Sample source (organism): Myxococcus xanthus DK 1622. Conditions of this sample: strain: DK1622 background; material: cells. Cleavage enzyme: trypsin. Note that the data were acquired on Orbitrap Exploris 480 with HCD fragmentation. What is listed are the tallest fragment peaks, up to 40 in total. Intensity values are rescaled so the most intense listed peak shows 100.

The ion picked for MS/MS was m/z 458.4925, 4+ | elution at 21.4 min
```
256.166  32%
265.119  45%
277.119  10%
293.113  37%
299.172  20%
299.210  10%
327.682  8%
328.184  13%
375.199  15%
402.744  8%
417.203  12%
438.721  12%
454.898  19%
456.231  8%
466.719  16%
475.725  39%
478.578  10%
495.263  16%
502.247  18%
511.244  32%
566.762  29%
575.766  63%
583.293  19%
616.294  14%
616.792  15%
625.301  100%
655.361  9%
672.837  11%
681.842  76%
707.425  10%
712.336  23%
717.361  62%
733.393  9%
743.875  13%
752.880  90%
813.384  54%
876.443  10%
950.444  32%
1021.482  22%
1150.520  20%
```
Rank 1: AVGVAALVEAHTEAHAER (99%)
Mods: none
Elemental formula: C78H127N25O26
Monoisotopic mass: 1829.9384 Da
Explained intensity: 79%
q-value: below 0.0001
From protein: Indole-3-glycerol phosphate synthase (trpC, Q1CZH5)
Fragment ions: 256.166 [internal VGV], 299.172 [internal GVAA], 375.199 [y3], 417.203 [y11+++], 454.898 [y12+++], 466.719 [y8-H2O++], 475.725 [y8++], 478.578 [y13+++], 511.244 [y9++], 566.762 [y10-H2O++], 575.766 [y10++], 583.293 [y5], 616.294 [y11-H2O++], 616.792 [y11-NH3++], 625.301 [y11++], 672.837 [y12-H2O++], 681.842 [y12++], 712.336 [y6], 717.361 [y13++], 743.875 [y14-H2O++], 752.880 [y14++], 813.384 [y7], 950.444 [y8], 1021.482 [y9], 1150.520 [y10]